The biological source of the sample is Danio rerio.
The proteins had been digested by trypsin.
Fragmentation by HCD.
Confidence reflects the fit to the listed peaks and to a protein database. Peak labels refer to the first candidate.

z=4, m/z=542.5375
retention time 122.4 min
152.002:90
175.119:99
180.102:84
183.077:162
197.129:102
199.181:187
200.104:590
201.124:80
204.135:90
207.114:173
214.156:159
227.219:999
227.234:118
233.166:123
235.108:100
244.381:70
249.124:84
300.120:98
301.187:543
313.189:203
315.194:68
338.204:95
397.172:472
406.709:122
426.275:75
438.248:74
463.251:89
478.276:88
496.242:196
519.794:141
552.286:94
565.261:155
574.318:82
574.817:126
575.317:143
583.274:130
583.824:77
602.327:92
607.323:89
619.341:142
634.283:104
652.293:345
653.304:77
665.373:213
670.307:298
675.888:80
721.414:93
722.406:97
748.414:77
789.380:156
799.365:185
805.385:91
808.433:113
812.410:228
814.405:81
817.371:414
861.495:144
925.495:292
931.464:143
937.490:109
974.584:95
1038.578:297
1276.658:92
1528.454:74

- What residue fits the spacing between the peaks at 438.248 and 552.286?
  Delta = 114.038; match: asparagine (N) (residue mass 114.043).

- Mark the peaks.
  204.135 y2 +GK, 301.187 y3 +P, 438.248 y4 +H, 552.286 y5 +N, 665.373 y6 +L, 812.410 y7 +M[Oxidation], 406.709 y7^2, 925.495 y8 +I, 463.251 y8^2, 1038.578 y9 +I, 519.794 y9^2, 583.824 y10^2 +Q, 619.341 y11^2 +A, 675.888 y12^2 +I, 397.172 b4, 496.242 b5 +V, 583.274 b6 +S, 670.307 b7 +S, 817.371 b8 +F, 748.414 y7-CH4SO, 861.495 y8-CH4SO, 974.584 y9-CH4SO, 565.261 b6-H2O, 652.293 b7-H2O, 799.365 b8-H2O, 789.380 a8, 200.104 internal-AQ, 207.114 internal-SF-CO, 235.108 internal-SF, 300.120 internal-PSD, 313.189 internal-IAQ, 426.275 internal-IAQI

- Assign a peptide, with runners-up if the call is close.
  PPSDVSSFIAQIIM[Oxidation]LNHPGK (prob. 99%)

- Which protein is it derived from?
  Elongation factor 1-alpha (eef1a1l3, Q7ZWA1), residues 358 to 377.

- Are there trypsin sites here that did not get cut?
  Count: 0.

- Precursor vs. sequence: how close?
  Expected m/z 542.5359; deviation +3.0 ppm.